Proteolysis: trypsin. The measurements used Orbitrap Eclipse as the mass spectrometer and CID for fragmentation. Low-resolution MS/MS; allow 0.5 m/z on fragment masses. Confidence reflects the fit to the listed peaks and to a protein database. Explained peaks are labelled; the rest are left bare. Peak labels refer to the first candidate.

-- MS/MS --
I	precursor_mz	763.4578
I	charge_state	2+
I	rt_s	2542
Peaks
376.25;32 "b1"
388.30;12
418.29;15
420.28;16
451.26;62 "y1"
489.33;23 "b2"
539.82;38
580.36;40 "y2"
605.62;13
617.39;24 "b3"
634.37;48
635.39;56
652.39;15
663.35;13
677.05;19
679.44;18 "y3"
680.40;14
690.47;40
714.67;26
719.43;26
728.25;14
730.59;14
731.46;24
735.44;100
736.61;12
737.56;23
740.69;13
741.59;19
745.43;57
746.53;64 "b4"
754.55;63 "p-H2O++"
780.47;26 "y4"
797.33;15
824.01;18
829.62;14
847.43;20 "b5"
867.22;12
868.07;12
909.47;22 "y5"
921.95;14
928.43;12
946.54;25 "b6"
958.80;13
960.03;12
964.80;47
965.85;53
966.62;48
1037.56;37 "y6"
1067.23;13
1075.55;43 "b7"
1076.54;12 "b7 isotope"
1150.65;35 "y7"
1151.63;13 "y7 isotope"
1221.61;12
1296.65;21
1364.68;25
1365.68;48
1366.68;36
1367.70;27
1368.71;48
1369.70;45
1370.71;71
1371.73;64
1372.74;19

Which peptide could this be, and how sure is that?
(+304.21)-AIQETVEK(+304.21), probability 0.99

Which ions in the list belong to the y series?
y1, y2, y3, y4, y5, y6 and y7.

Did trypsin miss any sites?
None present.

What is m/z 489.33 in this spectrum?
The signal at m/z 489.33 corresponds to b2, namely the first 2 residues (AI), charge 1+.